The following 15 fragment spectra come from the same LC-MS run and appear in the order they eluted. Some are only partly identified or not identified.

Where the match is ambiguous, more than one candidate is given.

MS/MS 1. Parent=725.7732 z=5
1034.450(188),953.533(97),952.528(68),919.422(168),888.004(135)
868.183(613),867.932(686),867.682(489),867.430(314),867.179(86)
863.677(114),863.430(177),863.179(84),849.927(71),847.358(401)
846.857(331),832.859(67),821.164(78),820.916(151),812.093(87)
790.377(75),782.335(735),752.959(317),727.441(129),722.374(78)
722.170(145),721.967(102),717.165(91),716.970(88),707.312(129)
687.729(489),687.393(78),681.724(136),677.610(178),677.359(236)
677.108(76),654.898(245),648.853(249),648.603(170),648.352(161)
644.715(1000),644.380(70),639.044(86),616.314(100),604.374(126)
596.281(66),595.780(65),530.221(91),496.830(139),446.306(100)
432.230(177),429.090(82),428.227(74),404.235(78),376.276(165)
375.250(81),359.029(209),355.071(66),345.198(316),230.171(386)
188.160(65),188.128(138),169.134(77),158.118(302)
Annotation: 230.17 -> tag ion | 345.20 -> b1 | 376.28 -> y1 | 404.24 -> a2 | 428.23 -> PSSR internal | 432.23 -> b2 | 446.31 -> y4²⁺ | 496.83 -> y5²⁺ | 530.22 -> EDRE internal | 595.78 -> b9²⁺ | 596.28 -> b9²⁺ iso1 | 604.37 -> y7²⁺ | 616.31 -> b4 | 644.72 -> y14³⁺ | 654.90 -> y8²⁺ | 687.73 -> y15³⁺ | 707.31 -> b17³⁺ | 721.97 -> prec-H2O⁵⁺ | 722.17 -> prec-NH3⁵⁺ | 722.37 -> prec-NH3⁵⁺ iso1 | 752.96 -> y10²⁺ | 782.34 -> b12²⁺ | 790.38 -> b6 | 812.09 -> y18³⁺ | 846.86 -> b13²⁺ | 847.36 -> b13²⁺ iso1 | 919.42 -> b7 | 1034.45 -> b8
Proposed peptide: (tmt)-DSPSSSEDREEDEPSSRPVTSQTASK(tmt)K(tmt) at M+1
Probability: 99%

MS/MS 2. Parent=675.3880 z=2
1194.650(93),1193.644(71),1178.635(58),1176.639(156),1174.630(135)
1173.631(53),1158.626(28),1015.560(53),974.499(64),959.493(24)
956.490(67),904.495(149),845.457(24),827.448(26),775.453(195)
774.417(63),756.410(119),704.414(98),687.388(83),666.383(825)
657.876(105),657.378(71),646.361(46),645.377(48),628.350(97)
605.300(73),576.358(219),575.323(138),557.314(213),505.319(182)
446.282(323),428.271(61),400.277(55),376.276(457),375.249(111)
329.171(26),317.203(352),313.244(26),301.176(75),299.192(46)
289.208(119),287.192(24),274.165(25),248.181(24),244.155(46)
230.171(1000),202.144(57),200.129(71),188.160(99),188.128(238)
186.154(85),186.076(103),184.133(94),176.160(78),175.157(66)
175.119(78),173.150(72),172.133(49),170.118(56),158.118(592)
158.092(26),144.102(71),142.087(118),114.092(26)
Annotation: 230.17 -> tag ion | 289.21 -> a1 | 317.20 -> b1 | 376.28 -> y1 | 505.32 -> y2 | 576.36 -> y3 | 628.35 -> b3-H2O | 646.36 -> b3 | 666.38 -> prec-H2O²⁺ | 687.39 -> y4-NH3 | 704.41 -> y4 | 756.41 -> b4-H2O | 774.42 -> b4 | 827.45 -> b5-H2O | 845.46 -> b5 | 956.49 -> b6-H2O | 974.50 -> b6 | 1015.56 -> y6-H2O
Proposed peptide: (tmt)-STK(succ)QAEK(tmt)
Probability: 85%
Alternative assignments: other (prob. 15%)

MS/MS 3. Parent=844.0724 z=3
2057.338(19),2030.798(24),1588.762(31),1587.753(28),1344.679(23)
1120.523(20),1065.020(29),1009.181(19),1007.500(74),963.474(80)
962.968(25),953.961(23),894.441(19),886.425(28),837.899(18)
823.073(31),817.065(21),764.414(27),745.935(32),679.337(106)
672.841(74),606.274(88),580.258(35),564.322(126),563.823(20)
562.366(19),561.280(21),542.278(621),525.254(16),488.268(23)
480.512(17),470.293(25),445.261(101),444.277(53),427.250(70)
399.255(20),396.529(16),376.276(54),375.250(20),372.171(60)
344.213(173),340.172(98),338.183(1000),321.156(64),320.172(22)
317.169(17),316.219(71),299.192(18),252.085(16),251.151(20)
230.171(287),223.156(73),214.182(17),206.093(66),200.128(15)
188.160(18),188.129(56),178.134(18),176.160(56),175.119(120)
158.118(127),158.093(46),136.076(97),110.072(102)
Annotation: 110.07 -> imm. H | 136.08 -> imm. Y | 158.09 -> y1-NH3 | 175.12 -> y1 | 223.16 -> HI-CO internal | 230.17 -> tag ion | 251.15 -> HI internal | 316.22 -> a1 | 320.17 -> y2-H2O | 321.16 -> y2-NH3 | 338.18 -> y2 | 344.21 -> b1 | 372.17 -> b4²⁺ | 427.25 -> b2-CH4SO | 542.28 -> b3-CH4SO | 606.27 -> b3 | 672.84 -> y8²⁺ | 679.34 -> b4-CH4SO | 764.41 -> NEYK(tmt) internal | 837.90 -> y11²⁺ | 894.44 -> y12²⁺ | 953.96 -> y13-H2O²⁺ | 962.97 -> y13²⁺ | 1344.68 -> y8
Proposed peptide: (tmt)-NM(ox)N(deam)HIQSDNEYK(tmt)QDYR
Probability: 65%
Alternative assignments: other (prob. 35%)

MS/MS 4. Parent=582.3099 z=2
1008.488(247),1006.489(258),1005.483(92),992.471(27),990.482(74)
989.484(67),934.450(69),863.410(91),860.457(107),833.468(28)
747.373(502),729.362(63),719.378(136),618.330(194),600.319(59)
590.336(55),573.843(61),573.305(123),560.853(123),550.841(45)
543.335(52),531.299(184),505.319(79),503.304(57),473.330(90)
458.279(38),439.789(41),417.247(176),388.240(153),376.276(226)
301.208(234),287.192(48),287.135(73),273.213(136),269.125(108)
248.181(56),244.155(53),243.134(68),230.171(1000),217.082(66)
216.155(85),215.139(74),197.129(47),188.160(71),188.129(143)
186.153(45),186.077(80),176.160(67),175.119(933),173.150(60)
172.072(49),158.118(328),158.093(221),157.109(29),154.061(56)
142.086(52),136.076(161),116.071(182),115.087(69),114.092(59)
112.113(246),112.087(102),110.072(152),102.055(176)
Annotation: 102.06 -> imm. E | 112.09 -> imm. R-NH3 | 157.11 -> y1-H2O | 158.09 -> y1-NH3 | 175.12 -> y1 | 230.17 -> tag ion | 273.21 -> a1 | 287.14 -> y2-NH3 | 301.21 -> b1 | 388.24 -> b2 | 417.25 -> y3 | 503.30 -> a3 | 531.30 -> b3 | 573.31 -> prec-H2O²⁺ | 590.34 -> a4 | 600.32 -> b4-H2O | 618.33 -> b4 | 719.38 -> a5 | 729.36 -> b5-H2O | 747.37 -> b5 | 860.46 -> b6 | 863.41 -> y7
Proposed peptide: (tmt)-ASE(me)SELER
Probability: 90%

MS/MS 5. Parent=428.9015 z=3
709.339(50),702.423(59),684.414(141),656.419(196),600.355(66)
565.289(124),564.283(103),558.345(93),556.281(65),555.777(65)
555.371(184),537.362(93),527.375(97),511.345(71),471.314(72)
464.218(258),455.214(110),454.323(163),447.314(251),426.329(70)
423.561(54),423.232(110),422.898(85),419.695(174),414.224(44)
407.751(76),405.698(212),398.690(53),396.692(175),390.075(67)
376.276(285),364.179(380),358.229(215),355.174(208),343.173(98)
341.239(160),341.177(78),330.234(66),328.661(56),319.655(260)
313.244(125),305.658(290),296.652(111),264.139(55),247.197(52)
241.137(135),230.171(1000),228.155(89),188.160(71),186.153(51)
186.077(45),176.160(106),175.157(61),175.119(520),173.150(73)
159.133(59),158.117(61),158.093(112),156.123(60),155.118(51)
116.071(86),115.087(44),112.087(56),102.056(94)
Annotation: nothing assigned
Proposed peptide: unassigned

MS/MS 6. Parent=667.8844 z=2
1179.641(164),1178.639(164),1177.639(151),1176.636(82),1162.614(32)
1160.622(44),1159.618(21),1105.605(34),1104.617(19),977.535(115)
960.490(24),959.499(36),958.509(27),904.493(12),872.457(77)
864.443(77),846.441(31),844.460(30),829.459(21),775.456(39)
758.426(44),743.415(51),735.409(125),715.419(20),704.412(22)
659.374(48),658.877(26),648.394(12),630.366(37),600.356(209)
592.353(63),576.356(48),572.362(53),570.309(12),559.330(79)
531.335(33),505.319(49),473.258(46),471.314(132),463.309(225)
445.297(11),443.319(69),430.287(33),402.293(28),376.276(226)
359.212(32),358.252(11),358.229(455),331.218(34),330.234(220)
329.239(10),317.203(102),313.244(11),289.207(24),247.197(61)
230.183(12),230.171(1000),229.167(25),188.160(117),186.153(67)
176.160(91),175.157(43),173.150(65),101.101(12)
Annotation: 230.17 -> tag ion | 330.23 -> a1 | 358.23 -> b1 | 376.28 -> y1 | 443.32 -> a2 | 445.30 -> y2-H2O | 463.31 -> y2 | 471.31 -> b2 | 572.36 -> a3 | 592.35 -> y3 | 600.36 -> b3 | 658.88 -> prec-H2O²⁺ | 659.37 -> prec-NH3²⁺ | 715.42 -> a4 | 735.41 -> y4 | 743.42 -> b4 | 844.46 -> a5 | 846.44 -> y5-H2O | 872.46 -> b5 | 977.54 -> y6
Proposed peptide: (tmt)-QLEE(me)ESK(tmt)
Probability: 90%

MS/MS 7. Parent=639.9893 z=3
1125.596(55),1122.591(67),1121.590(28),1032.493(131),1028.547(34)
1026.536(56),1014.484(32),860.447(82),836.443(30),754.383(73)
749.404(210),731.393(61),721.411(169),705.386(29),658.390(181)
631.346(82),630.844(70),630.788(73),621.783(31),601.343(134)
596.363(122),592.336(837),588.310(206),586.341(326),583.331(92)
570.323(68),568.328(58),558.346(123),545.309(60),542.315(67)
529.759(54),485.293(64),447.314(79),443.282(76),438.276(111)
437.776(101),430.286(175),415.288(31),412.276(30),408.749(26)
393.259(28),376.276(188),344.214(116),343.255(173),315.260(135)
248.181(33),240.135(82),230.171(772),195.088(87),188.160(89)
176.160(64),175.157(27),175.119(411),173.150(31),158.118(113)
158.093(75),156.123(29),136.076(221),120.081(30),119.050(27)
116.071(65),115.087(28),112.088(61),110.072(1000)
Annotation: 110.07 -> imm. H | 112.09 -> imm. R-NH3 | 136.08 -> imm. Y | 158.09 -> y1-NH3 | 175.12 -> y1 | 230.17 -> tag ion | 485.29 -> b3 | 529.76 -> b8²⁺ | 545.31 -> y4 | 558.35 -> a4 | 568.33 -> b4-H2O | 586.34 -> b4 | 621.78 -> b10-H2O²⁺ | 630.79 -> b10²⁺ | 658.39 -> y5 | 721.41 -> a5 | 731.39 -> b5-H2O | 749.40 -> b5 | 860.45 -> y7 | 1014.48 -> y9-H2O | 1032.49 -> y9
Proposed peptide: (tmt)-PTGTYHGDSDLQLER
Probability: 99%

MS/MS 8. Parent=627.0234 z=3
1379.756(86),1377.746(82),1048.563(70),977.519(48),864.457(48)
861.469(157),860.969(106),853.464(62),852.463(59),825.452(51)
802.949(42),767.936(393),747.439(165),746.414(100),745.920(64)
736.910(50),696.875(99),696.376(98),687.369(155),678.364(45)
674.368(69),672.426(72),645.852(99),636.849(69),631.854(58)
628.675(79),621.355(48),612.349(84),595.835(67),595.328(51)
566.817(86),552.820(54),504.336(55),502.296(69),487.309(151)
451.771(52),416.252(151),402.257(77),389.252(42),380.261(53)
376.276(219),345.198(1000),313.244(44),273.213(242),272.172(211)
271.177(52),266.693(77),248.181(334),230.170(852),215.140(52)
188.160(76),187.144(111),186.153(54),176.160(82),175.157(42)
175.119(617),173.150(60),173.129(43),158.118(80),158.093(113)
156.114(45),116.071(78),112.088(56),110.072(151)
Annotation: 112.09 -> imm. R-NH3 | 158.09 -> y1-NH3 | 175.12 -> y1 | 187.14 -> TL-CO internal | 215.14 -> TL internal | 230.17 -> tag ion | 271.18 -> y2-NH3 | 345.20 -> b1 | 389.25 -> y3 | 416.25 -> b3²⁺ | 451.77 -> b4²⁺ | 487.31 -> K(tmt)E internal | 502.30 -> b5²⁺ | 566.82 -> b6²⁺ | 595.33 -> b7²⁺ | 595.84 -> b7²⁺ iso1 | 636.85 -> b8-H2O²⁺ | 645.85 -> b8²⁺ | 687.37 -> b9-H2O²⁺ | 696.38 -> b9²⁺ | 696.88 -> b9²⁺ iso1 | 736.91 -> b10-H2O²⁺ | 747.44 -> y7 | 767.94 -> y12²⁺ | 977.52 -> y9 | 1048.56 -> y10
Proposed peptide: (tmt)-N(deam)K(tmt)EATEGTTVTLR
Probability: 99%

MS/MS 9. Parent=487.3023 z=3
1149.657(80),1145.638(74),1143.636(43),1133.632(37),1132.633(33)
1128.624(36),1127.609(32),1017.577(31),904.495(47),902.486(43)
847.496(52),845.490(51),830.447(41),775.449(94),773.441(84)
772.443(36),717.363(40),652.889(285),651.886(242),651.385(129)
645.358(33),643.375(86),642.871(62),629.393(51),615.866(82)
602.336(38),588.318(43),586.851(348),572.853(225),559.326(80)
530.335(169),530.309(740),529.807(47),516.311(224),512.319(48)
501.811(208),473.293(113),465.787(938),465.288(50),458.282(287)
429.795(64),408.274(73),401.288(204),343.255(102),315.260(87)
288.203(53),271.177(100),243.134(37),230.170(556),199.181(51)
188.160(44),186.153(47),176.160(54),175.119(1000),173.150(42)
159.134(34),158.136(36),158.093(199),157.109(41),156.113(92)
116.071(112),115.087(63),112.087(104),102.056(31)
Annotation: 102.06 -> imm. E | 112.09 -> imm. R-NH3 | 157.11 -> y1-H2O | 158.09 -> y1-NH3 | 175.12 -> y1 | 230.17 -> tag ion | 243.13 -> EL internal | 271.18 -> y2-NH3 | 288.20 -> y2 | 315.26 -> a1 | 343.26 -> b1 | 401.29 -> y3 | 408.27 -> b3²⁺ | 458.28 -> b2 | 465.79 -> b4²⁺ | 473.29 -> N(deam)K(tmt) internal | 501.81 -> y6²⁺ | 512.32 -> y4-H2O | 530.31 -> b5²⁺ | 530.34 -> y4 | 559.33 -> y7²⁺ | 586.85 -> b6²⁺ | 588.32 -> N(deam)K(tmt)D internal | 602.34 -> K(tmt)DE internal | 645.36 -> y5 | 717.36 -> N(deam)K(tmt)DE internal
Proposed peptide: (tmt)-IN(deam)K(tmt)DELIR
Probability: 99%

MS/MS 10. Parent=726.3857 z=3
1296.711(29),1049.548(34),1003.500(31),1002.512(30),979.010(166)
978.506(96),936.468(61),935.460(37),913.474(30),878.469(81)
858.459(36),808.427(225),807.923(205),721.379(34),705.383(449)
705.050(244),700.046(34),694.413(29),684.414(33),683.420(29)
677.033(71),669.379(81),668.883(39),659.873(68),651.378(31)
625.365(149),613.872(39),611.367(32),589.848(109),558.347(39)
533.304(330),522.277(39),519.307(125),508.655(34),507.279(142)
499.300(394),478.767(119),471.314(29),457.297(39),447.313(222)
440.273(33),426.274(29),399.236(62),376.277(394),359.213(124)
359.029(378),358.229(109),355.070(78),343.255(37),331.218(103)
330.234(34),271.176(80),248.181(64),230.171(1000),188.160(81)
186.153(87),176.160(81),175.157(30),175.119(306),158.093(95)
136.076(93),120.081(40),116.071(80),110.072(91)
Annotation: 136.08 -> imm. Y | 158.09 -> y1-NH3 | 175.12 -> y1 | 230.17 -> tag ion | 271.18 -> y2-NH3 | 331.22 -> a1 | 359.21 -> b1 | 399.24 -> y3-NH3 | 440.27 -> b3²⁺ | 499.30 -> y4-CH4SO | 522.28 -> b2 | 533.30 -> b5²⁺ | 589.85 -> b6²⁺ | 625.37 -> b7²⁺ | 659.87 -> b8-H2O²⁺ | 668.88 -> b8²⁺ | 705.05 -> prec-CH4SO³⁺ | 705.38 -> prec-CH4SO³⁺ iso1 | 807.92 -> b10²⁺ | 808.43 -> b10²⁺ iso1 | 935.46 -> y8-CH4SO | 936.47 -> b12-H2O²⁺
Proposed peptide: (tmt)-EYK(tmt)GELASYDM(ox)QLR
Probability: 99%

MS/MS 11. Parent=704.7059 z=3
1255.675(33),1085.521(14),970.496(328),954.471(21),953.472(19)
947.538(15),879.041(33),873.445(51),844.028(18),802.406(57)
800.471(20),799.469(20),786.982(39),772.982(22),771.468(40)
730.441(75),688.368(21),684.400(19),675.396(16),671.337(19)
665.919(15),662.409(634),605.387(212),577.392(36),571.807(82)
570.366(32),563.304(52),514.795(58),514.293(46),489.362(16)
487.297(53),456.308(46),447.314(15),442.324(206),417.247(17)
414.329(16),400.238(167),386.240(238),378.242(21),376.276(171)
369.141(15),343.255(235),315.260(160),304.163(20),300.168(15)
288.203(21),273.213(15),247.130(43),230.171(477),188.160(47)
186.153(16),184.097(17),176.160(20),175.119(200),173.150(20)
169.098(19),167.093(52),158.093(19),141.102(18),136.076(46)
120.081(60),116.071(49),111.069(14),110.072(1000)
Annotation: 110.07 -> imm. H | 136.08 -> imm. Y | 141.10 -> PA-CO internal | 158.09 -> y1-NH3 | 169.10 -> PA internal | 175.12 -> y1 | 230.17 -> tag ion | 304.16 -> y2 | 315.26 -> a1 | 343.26 -> b1 | 400.24 -> b5²⁺ | 414.33 -> a2 | 417.25 -> y3 | 442.32 -> b2 | 514.29 -> b7²⁺ | 514.80 -> b7²⁺ iso1 | 571.81 -> b8²⁺ | 577.39 -> a3 | 605.39 -> b3 | 662.41 -> b4 | 671.34 -> y5-NH3 | 688.37 -> y5 | 799.47 -> b5 | 800.47 -> b5 iso1 | 802.41 -> y6 | 873.45 -> y7 | 953.47 -> y8-NH3 | 954.47 -> y8-NH3 iso1 | 970.50 -> y8 | 1085.52 -> y9
Proposed peptide: (tmt)-IVYGHLDDPANQE(me)IER
Probability: 85%
Alternative assignments: other (prob. 15%)

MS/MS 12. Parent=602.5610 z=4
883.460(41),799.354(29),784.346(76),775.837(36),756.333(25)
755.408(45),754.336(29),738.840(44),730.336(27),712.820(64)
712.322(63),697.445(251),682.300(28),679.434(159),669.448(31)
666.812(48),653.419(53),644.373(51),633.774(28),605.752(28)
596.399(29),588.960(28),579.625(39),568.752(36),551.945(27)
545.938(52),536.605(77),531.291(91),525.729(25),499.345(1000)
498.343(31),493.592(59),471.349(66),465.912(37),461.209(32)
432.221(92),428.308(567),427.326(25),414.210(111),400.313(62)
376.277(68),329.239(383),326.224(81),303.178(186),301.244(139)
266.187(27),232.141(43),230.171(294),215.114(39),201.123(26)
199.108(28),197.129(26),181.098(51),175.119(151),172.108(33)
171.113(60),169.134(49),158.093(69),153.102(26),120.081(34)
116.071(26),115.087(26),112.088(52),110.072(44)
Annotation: 112.09 -> imm. R-NH3 | 158.09 -> y1-NH3 | 169.13 -> PV-CO internal | 171.11 -> VA internal | 175.12 -> y1 | 181.10 -> PT-H2O internal | 197.13 -> PV internal | 199.11 -> PT internal | 201.12 -> IS internal | 215.11 -> y2-NH3 | 230.17 -> tag ion | 232.14 -> y2 | 301.24 -> a1 | 303.18 -> y3 | 329.24 -> b1 | 400.31 -> a2 | 414.21 -> y4-H2O | 428.31 -> b2 | 432.22 -> y4 | 461.21 -> y8-H2O²⁺ | 471.35 -> a3 | 499.35 -> b3 | 525.73 -> y9-NH3²⁺ | 531.29 -> y5 | 596.40 -> b4 | 605.75 -> y10-NH3²⁺ | 644.37 -> y6 | 669.45 -> a5 | 679.43 -> b5-H2O | 697.45 -> b5 | 712.32 -> y12²⁺ | 712.82 -> y12²⁺ iso1 | 755.41 -> y7-NH3 | 799.35 -> y14²⁺
Proposed peptide: (tmt)-VVAPTISSPVC(cam)QEQLVEAGR with a calcium ion in place of two protons (+37.947 Da); the site is not settled
Probability: 90%

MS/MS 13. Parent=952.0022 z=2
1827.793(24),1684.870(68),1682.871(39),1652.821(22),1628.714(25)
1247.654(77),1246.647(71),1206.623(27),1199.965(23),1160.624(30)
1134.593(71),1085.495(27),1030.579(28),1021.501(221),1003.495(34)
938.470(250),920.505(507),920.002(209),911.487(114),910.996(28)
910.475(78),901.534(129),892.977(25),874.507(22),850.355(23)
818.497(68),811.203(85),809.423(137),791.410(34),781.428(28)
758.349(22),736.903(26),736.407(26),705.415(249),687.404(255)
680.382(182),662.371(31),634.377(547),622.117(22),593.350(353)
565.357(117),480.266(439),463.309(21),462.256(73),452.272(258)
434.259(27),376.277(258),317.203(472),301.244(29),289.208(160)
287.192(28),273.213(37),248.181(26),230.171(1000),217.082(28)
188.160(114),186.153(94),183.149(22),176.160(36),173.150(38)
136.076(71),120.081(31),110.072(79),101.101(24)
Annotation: 120.08 -> imm. F | 136.08 -> imm. Y | 217.08 -> SE internal | 230.17 -> tag ion | 289.21 -> a1 | 317.20 -> b1 | 376.28 -> y1 | 452.27 -> a2 | 462.26 -> b2-H2O | 480.27 -> b2 | 565.36 -> a3 | 593.35 -> b3 | 634.38 -> y3 | 662.37 -> b4-H2O | 680.38 -> b4 | 687.40 -> y4-H2O | 705.42 -> y4 | 781.43 -> a5 | 791.41 -> b5-H2O | 809.42 -> b5 | 818.50 -> y5 | 901.53 -> y6-CH4SO | 910.48 -> a6 | 920.00 -> prec-CH4SO²⁺ | 938.47 -> b6 | 1021.50 -> b7-CH4SO | 1030.58 -> y7-CH4SO | 1085.50 -> b7 | 1134.59 -> b8-CH4SO | 1246.65 -> y9-CH4SO | 1247.65 -> y9-CH4SO iso1
Proposed peptide: (tmt)-SYLSEEM(ox)IAE(-h2o)FK(tmt)
Probability: 90%

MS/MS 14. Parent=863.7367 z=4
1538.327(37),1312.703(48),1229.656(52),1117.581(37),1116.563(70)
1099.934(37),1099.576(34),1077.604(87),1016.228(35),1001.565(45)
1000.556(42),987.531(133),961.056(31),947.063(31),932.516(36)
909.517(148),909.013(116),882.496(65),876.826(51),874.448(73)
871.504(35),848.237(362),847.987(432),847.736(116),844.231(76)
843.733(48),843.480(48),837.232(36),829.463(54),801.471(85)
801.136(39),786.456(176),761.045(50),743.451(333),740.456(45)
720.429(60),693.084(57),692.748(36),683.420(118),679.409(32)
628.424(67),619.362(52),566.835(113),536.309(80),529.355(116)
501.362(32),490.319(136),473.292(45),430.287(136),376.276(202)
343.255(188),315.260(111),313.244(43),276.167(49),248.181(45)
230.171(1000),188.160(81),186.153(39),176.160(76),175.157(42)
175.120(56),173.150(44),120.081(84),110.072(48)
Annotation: 120.08 -> imm. F | 230.17 -> tag ion | 315.26 -> a1 | 343.26 -> b1 | 376.28 -> y1 | 430.29 -> b2 | 473.29 -> y2-NH3 | 490.32 -> y2 | 501.36 -> a3 | 529.36 -> b3 | 619.36 -> y3 | 628.42 -> b4 | 679.41 -> b8²⁺ | 692.75 -> b12³⁺ | 693.08 -> b12³⁺ iso1 | 720.43 -> b9-NH3²⁺ | 743.45 -> b5 | 786.46 -> b10²⁺ | 847.74 -> prec-CH4SO⁴⁺ | 847.99 -> prec-CH4SO⁴⁺ iso1 | 848.24 -> prec-CH4SO⁴⁺ iso2 | 871.50 -> b6 | 874.45 -> y6 | 987.53 -> y7 | 1000.56 -> b7 | 1001.57 -> b7 iso1 | 1229.66 -> y9 | 1312.70 -> y10-CH4SO
Proposed peptide: (tmt)-LSVVDQEK(tmt)VDK(tmt)FM(ox)IELD(-h2o)GTENK(tmt)
Probability: 80%
Alternative assignments: (tmt)-LSVVDQEK(tmt)VDK(tmt)FM(ox)IELDGT(-h2o)ENK(tmt) (prob. 10%)
Localization is not certain.

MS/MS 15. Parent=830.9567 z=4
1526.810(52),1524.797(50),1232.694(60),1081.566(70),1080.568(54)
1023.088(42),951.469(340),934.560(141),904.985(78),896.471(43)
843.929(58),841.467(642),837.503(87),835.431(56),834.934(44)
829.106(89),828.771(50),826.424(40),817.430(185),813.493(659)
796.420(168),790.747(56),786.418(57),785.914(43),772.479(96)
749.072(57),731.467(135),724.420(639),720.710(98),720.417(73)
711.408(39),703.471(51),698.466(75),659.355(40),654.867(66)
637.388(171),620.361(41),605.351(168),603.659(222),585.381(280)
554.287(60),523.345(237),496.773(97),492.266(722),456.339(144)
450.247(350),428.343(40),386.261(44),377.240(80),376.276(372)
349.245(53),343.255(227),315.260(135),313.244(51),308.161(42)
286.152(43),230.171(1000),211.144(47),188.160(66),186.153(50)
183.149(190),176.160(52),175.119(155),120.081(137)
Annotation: 120.08 -> imm. F | 230.17 -> tag ion | 349.25 -> a1 | 376.28 -> y1 | 377.24 -> b1 | 492.27 -> b2 | 523.35 -> y2 | 603.66 -> b11³⁺ | 605.35 -> b3 | 620.36 -> y3-NH3 | 637.39 -> y3 | 720.71 -> b14³⁺ | 724.42 -> y4 | 796.42 -> b16³⁺ | 817.43 -> b5 | 828.77 -> b17³⁺ | 829.11 -> b17³⁺ iso1 | 837.50 -> y5 | 896.47 -> b11-NH3²⁺ | 904.99 -> b11²⁺ | 934.56 -> y6 | 1080.57 -> b14²⁺
Proposed peptide: (tmt)-FDLPN(deam)REAYK(tmt)DFFGINPISNFK(tmt)
Probability: 98%

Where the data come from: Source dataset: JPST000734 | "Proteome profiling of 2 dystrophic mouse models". The sample originates from Mus musculus. Experimental condition: strain: C57BL/6 background; material: tibialis anterior muscle; health: mixed: healthy and Duchenne muscular dystrophy models; time: 80 weeks of age; multiplexed genotypes: wild type, mdx, mdx52 (3 mice each); fraction: IEF fraction 53. Proteins were digested with trypsin. The fragmentation method was HCD, and the measurements were made on Q Exactive.